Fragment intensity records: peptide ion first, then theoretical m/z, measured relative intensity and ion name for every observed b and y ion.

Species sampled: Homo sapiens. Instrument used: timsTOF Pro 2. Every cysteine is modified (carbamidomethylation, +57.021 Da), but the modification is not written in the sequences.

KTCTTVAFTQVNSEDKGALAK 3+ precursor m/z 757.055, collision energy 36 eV
230.1499 681 b2+
331.2340 928 y3+
381.6944 470 b7++
402.2711 282 y4+
416.2322 694 y8++
455.2286 588 b8++
459.2926 141 y5+
459.7482 811 y9++
491.2282 494 b4+
505.7524 270 b9++
516.7697 353 y10++
566.3038 494 y11++
587.3875 540 y6+
592.2759 423 b5+
619.3159 458 b11++
630.3331 482 y12++
680.8570 764 y13++
691.3444 635 b6+
702.4145 270 y7+
754.3912 129 y14++
762.3815 599 b7+
789.9097 435 y15++
831.4570 259 y8+
839.4440 294 y16++
889.9678 118 y17++
909.4499 118 b8+
918.4891 740 y9+
969.9649 270 b18++
1010.4976 329 b9+
1020.5070 129 y19++
1032.5320 694 y10+
1062.0255 681 b20++
1071.0308 999 y20++
1131.6005 447 y11+
1138.5562 259 b10+
1360.7067 247 y13+
1682.7690 470 b15+

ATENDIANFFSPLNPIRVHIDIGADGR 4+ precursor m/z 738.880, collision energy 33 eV
232.1404 784 y2+
302.1347 236 b3+
475.2260 236 y5+
477.2436 376 y9++
531.2045 247 b5+
588.3100 322 y6+
644.2886 247 b6+
661.3704 440 y12++
703.3369 247 y7+
709.8968 999 y13++
715.3257 118 b7+
766.9182 376 y14++
816.4210 107 y8+
823.4603 129 y15++
871.9866 430 y16++
915.5027 301 y17++
953.4799 107 y9+
976.4371 311 b9+
989.0369 741 y18++
1052.5483 118 y10+
1062.5710 290 y19++
1069.0449 354 b19++
1119.5925 258 y20++
1123.5055 107 b10+
1155.1111 118 y21++
1303.6718 408 b24++

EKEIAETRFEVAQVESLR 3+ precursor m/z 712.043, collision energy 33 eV
258.1448 267 b2+
375.2350 348 y3+
387.1874 242 b3+
479.2536 341 b8++
500.2715 143 b4+
504.2776 81 y4+
571.3086 155 b5+
603.3461 223 y5+
617.3091 552 b10++
666.8433 739 b11++
667.3647 149 y11++
700.3512 379 b6+
702.3619 316 b12++
717.8886 434 y12++
731.4046 261 y6+
766.3912 440 b13++
782.4099 230 y13++
802.4418 372 y7+
815.9254 279 b14++
817.9285 707 y14++
874.4705 465 y15++
880.4467 155 b15++
901.5101 217 y8+
938.9918 999 y16++
1030.5527 174 y9+
1177.6212 68 y10+

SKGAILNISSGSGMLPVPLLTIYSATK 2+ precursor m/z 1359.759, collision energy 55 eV
457.2769 137 b5+
570.3610 126 b6+
797.4880 126 b8+
884.5200 252 b9+
1115.6055 999 b12+
1415.8508 305 y13+

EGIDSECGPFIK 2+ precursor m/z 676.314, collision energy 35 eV
407.2653 395 y3+
415.1823 123 b4+
504.3181 617 y4+
561.3395 345 y5+
721.3702 542 y6+
850.4128 123 y7+
937.4448 641 y8+
1052.4717 999 y9+

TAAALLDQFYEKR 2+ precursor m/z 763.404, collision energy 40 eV
244.1292 329 b3+
303.2139 289 y2+
315.1663 999 b4+
428.2504 158 b5+
432.2565 749 y3+
595.3198 959 y4+
742.3882 421 y5+
870.4468 565 y6+
985.4738 473 y7+
1098.5579 513 y8+
1211.6418 131 y9+
1353.7162 447 y11+

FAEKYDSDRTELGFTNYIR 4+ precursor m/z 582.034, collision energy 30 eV
288.2030 521 y2+
407.2163 489 y6++
451.2664 879 y3+
476.2504 380 b4+
556.7540 565 b9++
565.3093 847 y4+
639.3137 337 b5+
666.3569 999 y5+
671.7991 586 b11++
728.3412 445 b12++
742.8782 478 y12++
754.3406 152 b6+
756.8519 565 b13++
813.4254 130 y6+
830.3861 489 b14++
841.3727 119 b7+
870.4468 652 y7+
925.4394 141 y15++
983.5309 662 y8+
1112.5007 640 b9+

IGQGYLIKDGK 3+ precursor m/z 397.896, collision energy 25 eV
319.1612 999 y3+
337.2158 720 y6++
447.2562 162 y4+
447.2582 309 y8++
560.3402 323 y5+
893.5091 397 y8+